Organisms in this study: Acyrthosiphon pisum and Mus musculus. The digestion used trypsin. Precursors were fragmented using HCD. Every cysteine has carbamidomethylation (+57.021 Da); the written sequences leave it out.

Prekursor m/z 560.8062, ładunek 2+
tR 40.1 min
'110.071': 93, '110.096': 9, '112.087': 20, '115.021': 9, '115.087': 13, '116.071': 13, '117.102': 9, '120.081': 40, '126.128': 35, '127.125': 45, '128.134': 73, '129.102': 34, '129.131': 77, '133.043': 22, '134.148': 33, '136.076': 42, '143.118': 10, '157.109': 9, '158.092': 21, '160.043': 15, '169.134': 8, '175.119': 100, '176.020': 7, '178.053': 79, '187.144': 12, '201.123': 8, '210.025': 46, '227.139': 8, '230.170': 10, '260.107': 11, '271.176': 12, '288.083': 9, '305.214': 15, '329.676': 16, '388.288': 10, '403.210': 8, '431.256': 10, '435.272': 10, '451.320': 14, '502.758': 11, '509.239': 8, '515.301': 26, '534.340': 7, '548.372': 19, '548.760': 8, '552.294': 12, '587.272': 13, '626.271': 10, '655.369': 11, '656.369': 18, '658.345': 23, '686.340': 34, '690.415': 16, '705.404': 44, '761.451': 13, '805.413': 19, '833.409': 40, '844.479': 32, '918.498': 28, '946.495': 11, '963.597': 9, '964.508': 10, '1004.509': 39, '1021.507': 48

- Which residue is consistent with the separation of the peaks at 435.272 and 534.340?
  The spacing of 99.068 matches valine (V), whose residue mass is 99.068.

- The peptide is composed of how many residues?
  The peptide is 9 residues long.

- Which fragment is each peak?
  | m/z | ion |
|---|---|
| 175.119 | y1 +R |
| 435.272 | y3 +FL |
| 534.340 | y4 +V |
| 705.404 | y6 +GN |
| 431.256 | y7 2+ +R |
| 260.107 | b2 +VC |
| 587.272 | b5 +RGN |
| 686.340 | b6 +V |
| 833.409 | b7 +F |
| 946.495 | b8 +L |
| 157.109 | y1-H2O |
| 158.092 | y1-NH3 |
| 271.176 | y2-NH3 |
| 844.479 | y7-NH3 |
| 1004.509 | y8-NH3 |
| 502.758 | y8-NH3 2+ |
| 658.345 | a6 |
| 805.413 | a7 |
| 918.498 | a8 |
| 552.294 | precursor-NH3 2+ |
| 112.087 | Imm-R-NH3 |
| 120.081 | Imm-F |
| 133.043 | Imm-C(cam) |

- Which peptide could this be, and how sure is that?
  VCRGNVFLR [0.99]

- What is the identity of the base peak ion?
  You are looking at y1 at m/z 175.119, which corresponds to the last residue (R), charge 1+.

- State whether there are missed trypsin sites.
  It contains 1, located after R3.

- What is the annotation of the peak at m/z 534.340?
  m/z 534.340 is identified as y4, representing the last 4 residues (VFLR), charge 1+.